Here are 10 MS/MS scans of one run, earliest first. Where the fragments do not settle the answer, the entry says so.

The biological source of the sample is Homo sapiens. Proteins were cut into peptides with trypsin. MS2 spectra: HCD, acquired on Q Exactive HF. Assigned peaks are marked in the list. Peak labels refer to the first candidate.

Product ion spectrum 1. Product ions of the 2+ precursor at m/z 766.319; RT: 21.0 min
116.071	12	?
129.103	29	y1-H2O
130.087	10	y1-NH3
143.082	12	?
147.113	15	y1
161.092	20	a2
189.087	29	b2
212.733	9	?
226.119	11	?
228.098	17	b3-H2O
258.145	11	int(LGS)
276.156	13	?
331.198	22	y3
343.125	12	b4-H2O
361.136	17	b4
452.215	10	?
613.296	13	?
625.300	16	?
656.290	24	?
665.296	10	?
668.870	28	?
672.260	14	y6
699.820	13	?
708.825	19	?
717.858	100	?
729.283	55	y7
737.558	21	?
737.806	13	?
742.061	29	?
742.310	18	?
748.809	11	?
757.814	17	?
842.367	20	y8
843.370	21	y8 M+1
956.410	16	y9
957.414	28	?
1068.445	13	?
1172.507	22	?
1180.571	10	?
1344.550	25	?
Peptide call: STGDSQNLGSSS[Phospho]PSK [75%] / STGDSQNLGSS[Phospho]SPSK [10%] / STGDSQNLGS[Phospho]SSPSK [10%]
The doubt is over which residue is modified.

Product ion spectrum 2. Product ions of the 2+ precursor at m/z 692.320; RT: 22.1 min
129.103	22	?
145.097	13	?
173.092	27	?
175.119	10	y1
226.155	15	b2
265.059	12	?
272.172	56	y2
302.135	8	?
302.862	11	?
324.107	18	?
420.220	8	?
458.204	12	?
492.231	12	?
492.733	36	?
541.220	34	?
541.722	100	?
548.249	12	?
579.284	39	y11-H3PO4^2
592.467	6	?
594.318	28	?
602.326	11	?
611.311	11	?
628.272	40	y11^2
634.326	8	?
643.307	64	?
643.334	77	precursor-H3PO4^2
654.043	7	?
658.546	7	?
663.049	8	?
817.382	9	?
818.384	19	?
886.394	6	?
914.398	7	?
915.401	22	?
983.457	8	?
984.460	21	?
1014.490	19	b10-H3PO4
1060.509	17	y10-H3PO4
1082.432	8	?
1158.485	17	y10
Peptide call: KPPATTYEGS[Phospho]PR [70%] / KPPAT[Phospho]TYEGSPR [10%] / KPPATT[Phospho]YEGSPR [10%]
The doubt is over which residue is modified.

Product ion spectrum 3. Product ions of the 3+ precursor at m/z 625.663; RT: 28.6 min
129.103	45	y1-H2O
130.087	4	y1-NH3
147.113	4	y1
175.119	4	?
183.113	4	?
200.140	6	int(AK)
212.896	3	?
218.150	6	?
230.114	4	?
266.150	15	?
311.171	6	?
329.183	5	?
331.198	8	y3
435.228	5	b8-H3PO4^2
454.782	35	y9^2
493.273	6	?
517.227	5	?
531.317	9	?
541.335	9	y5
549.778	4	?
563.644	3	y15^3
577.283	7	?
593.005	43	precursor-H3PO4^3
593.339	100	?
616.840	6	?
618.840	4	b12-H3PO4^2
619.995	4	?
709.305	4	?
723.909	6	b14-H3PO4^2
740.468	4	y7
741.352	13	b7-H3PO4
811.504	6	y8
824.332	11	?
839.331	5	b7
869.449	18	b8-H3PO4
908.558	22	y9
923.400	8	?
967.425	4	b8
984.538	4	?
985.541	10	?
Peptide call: ADS[Phospho]RESLKPAAKPLPSK [50%] / ADSRES[Phospho]LKPAAKPLPSK [40%]
The doubt is over which residue is modified.

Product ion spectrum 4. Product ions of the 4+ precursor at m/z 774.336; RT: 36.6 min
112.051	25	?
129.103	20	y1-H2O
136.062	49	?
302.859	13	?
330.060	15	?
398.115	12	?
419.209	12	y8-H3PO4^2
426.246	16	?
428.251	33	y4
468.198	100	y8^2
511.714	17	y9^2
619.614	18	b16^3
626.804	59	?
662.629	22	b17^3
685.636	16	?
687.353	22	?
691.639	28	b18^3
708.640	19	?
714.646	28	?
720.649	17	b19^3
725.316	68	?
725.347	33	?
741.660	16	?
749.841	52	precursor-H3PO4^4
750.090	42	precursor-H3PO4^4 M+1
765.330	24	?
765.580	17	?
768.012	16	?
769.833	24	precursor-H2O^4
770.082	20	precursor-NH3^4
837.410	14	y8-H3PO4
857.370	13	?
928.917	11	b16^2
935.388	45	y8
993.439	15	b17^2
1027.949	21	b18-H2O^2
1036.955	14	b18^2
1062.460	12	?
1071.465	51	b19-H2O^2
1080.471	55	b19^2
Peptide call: ERPGSKEEVDEDRDVDESSPQDS[Phospho]PPSK [60%]

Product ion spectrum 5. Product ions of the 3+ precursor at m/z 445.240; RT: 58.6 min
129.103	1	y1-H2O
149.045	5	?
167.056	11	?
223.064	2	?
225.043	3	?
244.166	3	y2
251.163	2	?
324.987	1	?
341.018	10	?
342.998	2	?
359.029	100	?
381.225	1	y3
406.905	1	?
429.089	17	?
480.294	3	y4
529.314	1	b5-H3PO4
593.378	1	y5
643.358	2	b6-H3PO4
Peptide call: KFGT[Phospho]INIVHPK [90%]
Intensity explained: 7%

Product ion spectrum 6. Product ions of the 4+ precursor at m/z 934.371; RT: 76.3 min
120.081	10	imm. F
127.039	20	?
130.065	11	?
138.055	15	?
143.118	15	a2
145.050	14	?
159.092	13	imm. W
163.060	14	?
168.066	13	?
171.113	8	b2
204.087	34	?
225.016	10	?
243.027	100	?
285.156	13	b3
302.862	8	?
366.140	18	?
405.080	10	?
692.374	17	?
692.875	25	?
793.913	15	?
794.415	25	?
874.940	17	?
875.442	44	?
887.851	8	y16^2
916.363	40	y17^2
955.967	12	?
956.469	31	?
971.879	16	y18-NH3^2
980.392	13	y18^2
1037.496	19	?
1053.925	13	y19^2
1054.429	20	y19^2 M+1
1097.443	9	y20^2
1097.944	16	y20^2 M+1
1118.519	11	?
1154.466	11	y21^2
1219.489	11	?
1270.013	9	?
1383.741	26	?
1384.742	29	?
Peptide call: AVNVS[Phospho]EESDWTENSFQGGQEDGGDDKENHGEC[Carbamidomethyl]K [40%] / AVNVSEES[Phospho]DWTENSFQGGQEDGGDDKENHGEC[Carbamidomethyl]K [35%] / AVNVSEESDWT[Phospho]ENSFQGGQEDGGDDKENHGEC[Carbamidomethyl]K [10%]
The doubt is over which residue is modified.

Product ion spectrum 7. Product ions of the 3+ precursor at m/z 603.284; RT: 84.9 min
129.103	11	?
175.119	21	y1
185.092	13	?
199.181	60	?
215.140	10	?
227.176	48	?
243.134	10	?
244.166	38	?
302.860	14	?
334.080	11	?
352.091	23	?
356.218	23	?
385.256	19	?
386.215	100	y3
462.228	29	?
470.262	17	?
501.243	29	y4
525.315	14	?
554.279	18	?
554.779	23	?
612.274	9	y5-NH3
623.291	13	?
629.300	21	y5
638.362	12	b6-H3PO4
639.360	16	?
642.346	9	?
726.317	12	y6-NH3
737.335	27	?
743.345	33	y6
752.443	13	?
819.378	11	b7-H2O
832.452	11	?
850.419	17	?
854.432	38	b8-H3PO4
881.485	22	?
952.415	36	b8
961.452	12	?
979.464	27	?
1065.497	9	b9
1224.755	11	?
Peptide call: DALRS[Phospho]LTDLNQDPNR [98%]
Intensity explained: 37%

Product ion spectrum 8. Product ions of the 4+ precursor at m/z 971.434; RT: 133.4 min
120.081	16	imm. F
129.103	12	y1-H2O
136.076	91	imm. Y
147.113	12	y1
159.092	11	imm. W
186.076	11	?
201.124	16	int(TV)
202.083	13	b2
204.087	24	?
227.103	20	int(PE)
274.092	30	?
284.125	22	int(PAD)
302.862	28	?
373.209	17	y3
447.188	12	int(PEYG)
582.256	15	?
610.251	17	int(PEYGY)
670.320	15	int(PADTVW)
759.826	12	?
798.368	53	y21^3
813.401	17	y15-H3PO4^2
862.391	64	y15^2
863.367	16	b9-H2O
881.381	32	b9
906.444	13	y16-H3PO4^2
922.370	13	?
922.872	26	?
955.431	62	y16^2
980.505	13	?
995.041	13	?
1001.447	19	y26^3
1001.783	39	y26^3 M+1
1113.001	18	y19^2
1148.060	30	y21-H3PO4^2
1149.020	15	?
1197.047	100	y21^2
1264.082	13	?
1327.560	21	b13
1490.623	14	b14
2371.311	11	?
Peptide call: SNFSSGPGFPEYGYPADTVWPAMEQVSSRPTS[Phospho]PEK [65%] / SNFSSGPGFPEYGYPADTVWPAMEQVS[Phospho]SRPTSPEK [10%] / SNFSSGPGFPEYGYPADTVWPAMEQVSSRPT[Phospho]SPEK [5%] / SNFSSGPGFPEYGYPADTVWPAMEQVSS[Phospho]RPTSPEK [5%]
The doubt is over which residue is modified.

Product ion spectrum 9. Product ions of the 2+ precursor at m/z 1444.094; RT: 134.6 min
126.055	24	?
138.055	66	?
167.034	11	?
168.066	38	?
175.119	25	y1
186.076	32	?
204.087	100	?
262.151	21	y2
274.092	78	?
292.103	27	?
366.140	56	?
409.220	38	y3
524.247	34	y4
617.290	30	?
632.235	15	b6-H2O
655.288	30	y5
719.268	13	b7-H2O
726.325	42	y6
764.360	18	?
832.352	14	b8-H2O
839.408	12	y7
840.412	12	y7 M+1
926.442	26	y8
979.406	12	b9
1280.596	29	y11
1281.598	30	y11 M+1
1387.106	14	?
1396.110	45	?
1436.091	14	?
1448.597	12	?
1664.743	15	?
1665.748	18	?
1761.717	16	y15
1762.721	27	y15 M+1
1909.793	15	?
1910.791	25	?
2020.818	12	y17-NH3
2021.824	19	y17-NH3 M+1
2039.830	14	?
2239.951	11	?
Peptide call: SEQSSMSIEFGQES[Phospho]PEQSLAMDFSR [90%]
Intensity explained: 39%

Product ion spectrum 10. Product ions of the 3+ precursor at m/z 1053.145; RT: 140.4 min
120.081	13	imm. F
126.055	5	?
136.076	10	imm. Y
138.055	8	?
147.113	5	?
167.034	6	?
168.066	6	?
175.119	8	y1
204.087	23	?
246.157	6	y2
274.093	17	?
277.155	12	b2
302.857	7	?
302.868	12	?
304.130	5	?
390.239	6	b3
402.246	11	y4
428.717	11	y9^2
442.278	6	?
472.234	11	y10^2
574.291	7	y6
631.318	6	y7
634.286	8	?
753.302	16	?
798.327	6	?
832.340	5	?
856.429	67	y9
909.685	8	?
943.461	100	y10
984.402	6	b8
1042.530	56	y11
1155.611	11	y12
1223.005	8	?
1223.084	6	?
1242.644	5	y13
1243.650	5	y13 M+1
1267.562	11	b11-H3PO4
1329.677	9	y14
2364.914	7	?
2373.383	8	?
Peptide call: IYIDS[Phospho]PTNTS[Phospho]ISAASFSSLVSPQGGDGVAR [40%] / IYIDS[Phospho]PTNT[Phospho]SISAASFSSLVSPQGGDGVAR [15%] / IYIDS[Phospho]PTNTSISAAS[Phospho]FSSLVSPQGGDGVAR [15%] / IYIDS[Phospho]PT[Phospho]NTSISAASFSSLVSPQGGDGVAR [10%]
The doubt is over which residue is modified.